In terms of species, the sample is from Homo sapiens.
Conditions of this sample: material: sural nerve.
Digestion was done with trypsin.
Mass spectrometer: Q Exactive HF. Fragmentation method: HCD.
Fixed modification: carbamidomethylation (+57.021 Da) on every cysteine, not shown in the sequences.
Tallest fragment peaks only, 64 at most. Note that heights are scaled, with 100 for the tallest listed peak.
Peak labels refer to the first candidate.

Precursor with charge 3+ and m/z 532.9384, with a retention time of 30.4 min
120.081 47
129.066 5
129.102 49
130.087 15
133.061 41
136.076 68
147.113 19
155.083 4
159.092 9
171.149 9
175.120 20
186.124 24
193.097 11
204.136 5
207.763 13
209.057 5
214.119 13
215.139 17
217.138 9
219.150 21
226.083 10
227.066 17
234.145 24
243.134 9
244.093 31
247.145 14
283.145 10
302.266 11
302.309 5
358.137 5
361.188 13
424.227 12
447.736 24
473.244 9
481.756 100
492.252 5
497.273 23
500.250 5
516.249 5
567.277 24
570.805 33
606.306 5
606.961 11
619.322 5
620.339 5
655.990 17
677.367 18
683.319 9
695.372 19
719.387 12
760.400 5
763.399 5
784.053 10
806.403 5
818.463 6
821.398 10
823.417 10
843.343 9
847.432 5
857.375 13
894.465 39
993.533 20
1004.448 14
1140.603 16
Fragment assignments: y1-H2O (129.102), immonium F (120.081), y8 (894.465), y10++ (570.805), b2 (244.093), y5 (567.277), y2 (234.145), y8++ (447.736), y9++ (497.273), y9 (993.533), y6 (695.372), y1 (147.113), y12++ (677.367), b2-NH3 (227.066), y10 (1140.603), y1-NH3 (130.087), internal NVF (361.188), b2-H2O (226.083), y11++ (620.339), y7-NH3 (806.403), b3 (358.137)
Peptide call: DQNVFVAQKGFESK
P(correct): 99%
Chemical formula: C71H109N19O23; Calculated monoisotopic mass: 1595.7944 Da; Explained intensity: 43%; Bonds covered: 9 of 13; From protein: Collagen alpha-3(VI) chain (COL6A3, P12111); Residues: 1848-1861; Neutral mass: 1595.793 Da; Order not fixed by the main ion series: D1-Q2, A7-Q8, G10-E12